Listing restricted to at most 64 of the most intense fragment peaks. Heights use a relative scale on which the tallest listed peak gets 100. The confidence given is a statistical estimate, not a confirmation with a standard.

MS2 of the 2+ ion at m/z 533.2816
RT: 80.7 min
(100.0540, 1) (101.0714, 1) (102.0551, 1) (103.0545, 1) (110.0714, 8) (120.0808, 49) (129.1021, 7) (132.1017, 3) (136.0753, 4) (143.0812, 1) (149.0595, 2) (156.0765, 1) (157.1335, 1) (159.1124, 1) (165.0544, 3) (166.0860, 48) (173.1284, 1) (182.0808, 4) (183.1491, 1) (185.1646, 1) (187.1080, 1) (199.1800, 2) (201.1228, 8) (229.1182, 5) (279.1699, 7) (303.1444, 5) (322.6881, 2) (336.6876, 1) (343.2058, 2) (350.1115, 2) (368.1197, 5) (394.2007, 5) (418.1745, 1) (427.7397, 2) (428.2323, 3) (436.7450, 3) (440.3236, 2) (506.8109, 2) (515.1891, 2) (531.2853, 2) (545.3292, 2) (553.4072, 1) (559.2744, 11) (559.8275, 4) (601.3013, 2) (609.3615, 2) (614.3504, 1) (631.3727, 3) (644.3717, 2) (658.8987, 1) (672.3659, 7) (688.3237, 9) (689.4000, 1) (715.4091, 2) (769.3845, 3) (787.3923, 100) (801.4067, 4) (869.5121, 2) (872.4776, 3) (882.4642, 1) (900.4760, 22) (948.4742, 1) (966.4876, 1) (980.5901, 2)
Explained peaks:
166.0860 y1 +F
279.1699 y2 +L
394.2007 y3 +D
966.4876 y8
187.1080 b2 +VS
343.2058 b3 +R
672.3659 b6 +SEI
336.6876 b6++
787.3923 b7 +D
900.4760 b8 +L
948.4742 y8-H2O
769.3845 b7-H2O
882.4642 b8-H2O
159.1124 a2
644.3717 a6
872.4776 a8
201.1228 internal ID-CO
229.1182 internal ID
102.0551 imm E
120.0808 imm F
Proposed peptide: VSRSEIDLF (0.98)
PTMs: none; Elemental formula: C47H76N12O16; Matched intensity: 69%; Bond coverage: 6 of 8; Taxon: Homo sapiens; Observed mass: 1064.549 Da; Order taken from the database: S4-I6

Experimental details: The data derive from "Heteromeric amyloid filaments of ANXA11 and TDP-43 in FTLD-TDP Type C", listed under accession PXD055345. The sample derives from Homo sapiens. Sample details: material: prefrontal cortex, sarkosyl-insoluble filament extract; clinical group: FTLD-TDP type C; extract: sarkosyl-insoluble, chymotrypsin digest; fraction: 2. Protein digestion was performed with chymotrypsin. Spectra were acquired by HCD fragmentation; the instrument was Q Exactive Plus.